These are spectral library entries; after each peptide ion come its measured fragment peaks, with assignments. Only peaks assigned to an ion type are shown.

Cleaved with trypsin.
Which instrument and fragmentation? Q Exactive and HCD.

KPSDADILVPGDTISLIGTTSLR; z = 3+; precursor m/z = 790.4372
- [201.124,143] int(IS)
- [270.109,460] int(PGD)
- [288.203,102] y2
- [371.158,336] int(PSDA)
- [486.185,272] int(PSDAD)
- [577.332,178] y5
- [599.270,117] int(PSDADI)
- [614.281,162] b6
- [634.353,1000] y6
- [727.363,399] b7
- [747.437,621] y7
- [840.447,484] b8
- [860.523,250] y8
- [911.521,108] a9
- [929.545,126] y9-H2O
- [939.516,985] b9
- [947.554,946] y9
- [1161.691,102] y11
- [1430.789,222] y14
Probability: 0.99